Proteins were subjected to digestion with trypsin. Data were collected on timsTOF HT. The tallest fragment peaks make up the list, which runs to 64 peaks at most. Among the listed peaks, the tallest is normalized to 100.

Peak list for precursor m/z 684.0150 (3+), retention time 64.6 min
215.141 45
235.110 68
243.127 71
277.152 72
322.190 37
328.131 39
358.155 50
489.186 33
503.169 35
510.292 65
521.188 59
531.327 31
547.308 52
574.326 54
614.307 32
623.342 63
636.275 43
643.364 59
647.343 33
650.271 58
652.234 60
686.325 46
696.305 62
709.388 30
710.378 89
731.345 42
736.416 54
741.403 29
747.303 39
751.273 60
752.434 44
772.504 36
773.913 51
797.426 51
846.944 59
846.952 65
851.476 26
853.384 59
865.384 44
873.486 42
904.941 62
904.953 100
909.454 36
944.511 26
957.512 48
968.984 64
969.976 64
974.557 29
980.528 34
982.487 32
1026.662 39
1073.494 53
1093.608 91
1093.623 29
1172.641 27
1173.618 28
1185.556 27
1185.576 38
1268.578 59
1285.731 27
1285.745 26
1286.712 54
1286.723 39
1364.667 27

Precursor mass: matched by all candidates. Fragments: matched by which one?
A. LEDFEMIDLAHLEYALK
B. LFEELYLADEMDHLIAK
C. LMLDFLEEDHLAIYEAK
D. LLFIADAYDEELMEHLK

(A)

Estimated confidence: 0.99
Annotation: 968.98 [y16^2]; 623.34 [y5]; 643.36 [y11^2]; 846.94 [y14^2]; 736.42 [y6]; 358.16 [b3]; 215.14 [a2]; 873.49 [y7]; 747.30 [b6-18]; 1172.64 [y10]; 1285.73 [y11]; 944.51 [y8]